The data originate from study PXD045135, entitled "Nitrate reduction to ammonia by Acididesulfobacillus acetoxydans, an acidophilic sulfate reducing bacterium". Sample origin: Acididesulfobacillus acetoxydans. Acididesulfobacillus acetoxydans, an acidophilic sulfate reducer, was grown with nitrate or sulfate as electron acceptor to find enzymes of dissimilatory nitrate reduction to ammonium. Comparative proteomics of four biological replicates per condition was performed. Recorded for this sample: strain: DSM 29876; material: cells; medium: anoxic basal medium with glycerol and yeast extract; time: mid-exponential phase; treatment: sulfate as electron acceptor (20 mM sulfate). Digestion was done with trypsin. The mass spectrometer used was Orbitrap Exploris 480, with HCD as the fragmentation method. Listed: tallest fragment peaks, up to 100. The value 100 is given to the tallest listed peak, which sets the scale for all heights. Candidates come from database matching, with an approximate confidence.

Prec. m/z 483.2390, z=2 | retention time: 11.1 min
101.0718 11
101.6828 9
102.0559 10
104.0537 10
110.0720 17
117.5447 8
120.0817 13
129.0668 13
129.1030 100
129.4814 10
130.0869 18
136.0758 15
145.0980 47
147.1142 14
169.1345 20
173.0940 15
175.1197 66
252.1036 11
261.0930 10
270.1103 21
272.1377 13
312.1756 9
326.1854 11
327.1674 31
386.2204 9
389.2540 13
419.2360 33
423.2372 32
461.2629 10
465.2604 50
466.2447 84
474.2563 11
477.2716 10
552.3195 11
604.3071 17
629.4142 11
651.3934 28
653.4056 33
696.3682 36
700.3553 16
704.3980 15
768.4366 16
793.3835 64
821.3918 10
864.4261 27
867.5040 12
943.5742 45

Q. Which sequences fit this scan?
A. TAD(-18.01)SGYLTR
Chance of being right: 90%

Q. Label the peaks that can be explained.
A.
* 136.0758 = imm. Y
* 145.0980 = a2
* 173.0940 = b2
* 175.1197 = y1
* 252.1036 = b3-H2O
* 270.1103 = b3
* 389.2540 = y3
* 552.3195 = y4
* 696.3682 = y6
* 793.3835 = y7
* 864.4261 = y8

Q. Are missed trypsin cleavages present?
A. Count: 0.

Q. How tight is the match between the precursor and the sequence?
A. The error is +2.1 ppm, given a calculated m/z of 483.2380.